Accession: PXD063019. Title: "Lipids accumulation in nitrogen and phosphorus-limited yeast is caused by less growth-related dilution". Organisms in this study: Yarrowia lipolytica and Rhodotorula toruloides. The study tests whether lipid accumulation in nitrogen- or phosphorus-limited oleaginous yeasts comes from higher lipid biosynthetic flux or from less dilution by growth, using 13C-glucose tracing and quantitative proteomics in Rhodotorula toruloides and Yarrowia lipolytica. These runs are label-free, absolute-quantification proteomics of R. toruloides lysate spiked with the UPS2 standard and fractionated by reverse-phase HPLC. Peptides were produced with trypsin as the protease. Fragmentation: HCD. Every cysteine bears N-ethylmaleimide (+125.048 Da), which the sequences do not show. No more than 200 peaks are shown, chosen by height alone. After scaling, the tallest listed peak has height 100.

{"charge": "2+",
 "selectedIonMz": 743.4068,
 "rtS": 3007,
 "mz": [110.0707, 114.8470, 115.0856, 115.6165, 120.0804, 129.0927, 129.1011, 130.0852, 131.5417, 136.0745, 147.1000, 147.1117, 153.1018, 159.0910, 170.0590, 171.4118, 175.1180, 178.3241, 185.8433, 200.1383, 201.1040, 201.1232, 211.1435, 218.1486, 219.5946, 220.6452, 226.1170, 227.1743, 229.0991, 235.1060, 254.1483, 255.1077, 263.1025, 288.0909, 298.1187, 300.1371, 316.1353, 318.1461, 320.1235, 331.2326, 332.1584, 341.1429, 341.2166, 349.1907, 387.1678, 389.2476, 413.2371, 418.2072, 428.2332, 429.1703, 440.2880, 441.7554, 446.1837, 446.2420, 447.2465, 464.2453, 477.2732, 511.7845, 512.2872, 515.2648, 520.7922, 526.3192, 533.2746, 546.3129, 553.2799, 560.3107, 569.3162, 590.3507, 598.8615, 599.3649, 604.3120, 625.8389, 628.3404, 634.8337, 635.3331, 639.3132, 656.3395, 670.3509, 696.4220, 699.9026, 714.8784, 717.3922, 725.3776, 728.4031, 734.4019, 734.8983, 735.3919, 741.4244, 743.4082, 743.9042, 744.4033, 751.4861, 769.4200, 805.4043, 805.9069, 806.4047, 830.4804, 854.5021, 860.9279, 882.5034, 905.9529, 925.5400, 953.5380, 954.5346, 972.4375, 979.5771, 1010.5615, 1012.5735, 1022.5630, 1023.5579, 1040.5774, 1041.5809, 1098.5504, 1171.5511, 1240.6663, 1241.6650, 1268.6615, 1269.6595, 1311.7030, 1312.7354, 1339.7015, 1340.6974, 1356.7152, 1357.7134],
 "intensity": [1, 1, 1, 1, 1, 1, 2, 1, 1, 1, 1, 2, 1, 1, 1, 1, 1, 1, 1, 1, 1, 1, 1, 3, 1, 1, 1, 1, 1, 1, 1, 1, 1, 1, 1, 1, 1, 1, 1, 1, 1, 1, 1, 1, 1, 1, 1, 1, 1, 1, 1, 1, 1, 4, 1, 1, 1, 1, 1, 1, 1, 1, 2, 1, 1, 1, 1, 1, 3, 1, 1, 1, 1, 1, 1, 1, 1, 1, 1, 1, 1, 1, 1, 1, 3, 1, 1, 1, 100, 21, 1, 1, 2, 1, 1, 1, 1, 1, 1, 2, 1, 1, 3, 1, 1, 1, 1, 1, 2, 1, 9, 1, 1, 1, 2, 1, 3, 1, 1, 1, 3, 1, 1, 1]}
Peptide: SSDRPIILASPMAK
Confidence in the match: 99%
Other contenders: none found
Modified residues: none
Theoretical neutral mass: 1484.8021 Da
Explained intensity: 93%
Precursor neutral mass: 1484.799 Da
Residues the ladder does not order: S1-D3, R4-I6
Assignments: 147.1117: y1, 218.1486: y2, 349.1907: y3, 446.2420: y4, 533.2746: y5, 604.3120: y6, 717.3922: y7, 830.4804: y8, 598.8615: y11^2+, 656.3395: b6, 769.4200: b7, 882.5034: b8, 441.7554: b8^2+, 953.5380: b9, 477.2732: b9^2+, 1040.5774: b10, 520.7922: b10^2+, 569.3162: b11^2+, 1268.6615: b12, 634.8337: b12^2+, 1339.7015: b13, 670.3509: b13^2+, 129.1011: y1-H2O, 130.0852: y1-NH3, 200.1383: y2-H2O, 201.1232: y2-NH3, 332.1584: y3-NH3, 428.2332: y4-H2O, 515.2648: y5-H2O, 590.3507: y11-NH3^2+, 429.1703: b4-NH3, 639.3132: b6-NH3, 1022.5630: b10-H2O, 511.7845: b10-H2O^2+, 560.3107: b11-H2O^2+, 625.8389: b12-H2O^2+, 628.3404: a6, 741.4244: a7, 925.5400: a9, 1012.5735: a10, 1240.6663: a12, 1311.7030: a13, 734.4019: precursor-H2O^2+, 743.4082: precursor^2+, 201.1040: int(PM-CO), 211.1435: int(PI), 227.1743: int(II), 229.0991: int(PM), 300.1371: int(PMA), 387.1678: int(ASPM), 447.2465: y4 isotope, 512.2872: b10-H2O^2+ isotope, 599.3649: y11^2+ isotope, 635.3331: b12^2+ isotope, 734.8983: precursor-H2O^2+ isotope, 743.9042: precursor^2+ isotope, 744.4033: precursor^2+ 2nd isotope, 954.5346: b9 isotope, 1023.5579: b10-H2O isotope, 1041.5809: b10 isotope, 1241.6650: a12 isotope, 1269.6595: b12 isotope, 1340.6974: b13 isotope